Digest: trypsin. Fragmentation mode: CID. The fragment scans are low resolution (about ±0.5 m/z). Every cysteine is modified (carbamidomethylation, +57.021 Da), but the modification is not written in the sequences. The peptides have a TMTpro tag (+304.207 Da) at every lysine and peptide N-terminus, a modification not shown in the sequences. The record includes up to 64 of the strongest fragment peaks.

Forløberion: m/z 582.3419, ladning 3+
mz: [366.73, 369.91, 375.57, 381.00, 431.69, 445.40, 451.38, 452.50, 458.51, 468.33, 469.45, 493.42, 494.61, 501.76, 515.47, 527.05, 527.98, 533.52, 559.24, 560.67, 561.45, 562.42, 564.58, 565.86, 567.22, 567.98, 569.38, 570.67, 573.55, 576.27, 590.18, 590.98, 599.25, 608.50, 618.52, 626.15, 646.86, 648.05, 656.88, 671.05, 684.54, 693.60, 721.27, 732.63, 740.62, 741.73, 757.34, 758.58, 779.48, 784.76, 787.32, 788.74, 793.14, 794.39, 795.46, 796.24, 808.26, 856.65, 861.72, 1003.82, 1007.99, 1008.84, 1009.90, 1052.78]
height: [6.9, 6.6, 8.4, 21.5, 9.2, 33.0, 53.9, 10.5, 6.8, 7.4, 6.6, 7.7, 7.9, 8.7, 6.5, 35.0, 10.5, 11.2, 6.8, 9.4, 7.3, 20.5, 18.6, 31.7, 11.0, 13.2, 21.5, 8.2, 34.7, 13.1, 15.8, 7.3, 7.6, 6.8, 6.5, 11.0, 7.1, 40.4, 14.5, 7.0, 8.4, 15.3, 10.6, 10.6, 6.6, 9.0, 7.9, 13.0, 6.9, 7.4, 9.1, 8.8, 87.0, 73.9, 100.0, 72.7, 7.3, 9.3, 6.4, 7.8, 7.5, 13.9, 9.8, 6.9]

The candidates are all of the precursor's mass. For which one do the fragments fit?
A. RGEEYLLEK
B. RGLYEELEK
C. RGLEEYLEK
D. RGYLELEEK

C, peptide RGLEEYLEK. Per candidate, the matched b and y ions number 5 for A, 6 for B, 9 for C and 3 for D.

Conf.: strong
Explained peaks:
381.00  b4 2+
445.40  b5 2+
451.38  y1
452.50  y1 iso1
493.42  y5 2+
527.05  b6 2+
562.42  y2-H2O
648.05  b8 2+
693.60  y3
856.65  y4